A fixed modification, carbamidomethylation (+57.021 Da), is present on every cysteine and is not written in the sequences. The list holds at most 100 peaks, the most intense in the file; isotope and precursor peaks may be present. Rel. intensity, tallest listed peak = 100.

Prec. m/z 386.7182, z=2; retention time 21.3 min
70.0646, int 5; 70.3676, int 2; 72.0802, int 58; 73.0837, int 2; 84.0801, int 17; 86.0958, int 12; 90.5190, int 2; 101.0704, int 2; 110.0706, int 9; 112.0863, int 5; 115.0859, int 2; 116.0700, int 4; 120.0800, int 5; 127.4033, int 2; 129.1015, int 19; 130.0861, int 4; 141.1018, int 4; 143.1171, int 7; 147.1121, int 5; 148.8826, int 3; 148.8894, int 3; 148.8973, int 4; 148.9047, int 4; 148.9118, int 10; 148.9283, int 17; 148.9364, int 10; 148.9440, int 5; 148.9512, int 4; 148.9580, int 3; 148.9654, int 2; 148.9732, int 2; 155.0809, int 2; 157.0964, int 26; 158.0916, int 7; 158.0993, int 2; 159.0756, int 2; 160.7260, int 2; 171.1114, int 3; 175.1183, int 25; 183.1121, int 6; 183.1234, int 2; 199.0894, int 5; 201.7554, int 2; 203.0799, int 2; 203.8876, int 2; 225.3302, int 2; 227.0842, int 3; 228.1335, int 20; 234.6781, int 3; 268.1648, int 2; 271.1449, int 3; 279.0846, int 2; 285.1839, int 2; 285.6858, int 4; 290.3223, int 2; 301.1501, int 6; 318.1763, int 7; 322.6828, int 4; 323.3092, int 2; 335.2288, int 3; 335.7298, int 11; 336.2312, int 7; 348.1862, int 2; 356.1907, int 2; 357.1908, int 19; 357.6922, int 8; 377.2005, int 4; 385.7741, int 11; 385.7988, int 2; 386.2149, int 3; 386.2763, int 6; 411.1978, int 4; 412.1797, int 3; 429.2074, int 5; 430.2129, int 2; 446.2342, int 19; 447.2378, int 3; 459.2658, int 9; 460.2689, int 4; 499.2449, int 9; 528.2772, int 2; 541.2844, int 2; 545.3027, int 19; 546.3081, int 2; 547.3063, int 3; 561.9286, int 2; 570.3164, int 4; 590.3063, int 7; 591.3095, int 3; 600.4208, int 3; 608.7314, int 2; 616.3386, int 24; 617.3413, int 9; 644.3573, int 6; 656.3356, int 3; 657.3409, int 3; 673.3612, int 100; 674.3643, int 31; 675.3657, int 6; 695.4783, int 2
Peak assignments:
| m/z | ion |
|---|---|
| 72.0802 | Imm-V |
| 73.0837 | Imm-V 13C |
| 86.0958 | Imm-L/I |
| 101.0704 | Imm-Q |
| 112.0863 | Imm-R-NH3 |
| 129.1015 | a_2 |
| 157.0964 | b_2 |
| 158.0916 | y_1-NH3 |
| 158.0993 | b_2 13C |
| 175.1183 | y_1 |
| 228.1335 | b_3 |
| 528.2772 | y_4-NH3 |
| 545.3027 | y_4 |
| 546.3081 | y_4 13C |
| 616.3386 | y_5 |
| 617.3413 | y_5 13C |
| 656.3356 | y_6-NH3 |
| 673.3612 | y_6 |
| 674.3643 | y_6 13C |
| 675.3657 | y_6 13C2 |
Best candidate: VGAIQER (strong, 90%)
PTMs: none; Chemical formula: C32H57N11O11; Error: -2.7 ppm; Explained intensity: 50%; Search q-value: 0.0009; Precursor neutral mass: 771.422 Da; Order taken from the database: I4-E6

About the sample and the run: The sample is from Prevotella intermedia ATCC 25611 = DSM 20706. The digest was prepared with trypsin. The instrument in this experiment was Orbitrap Fusion Lumos.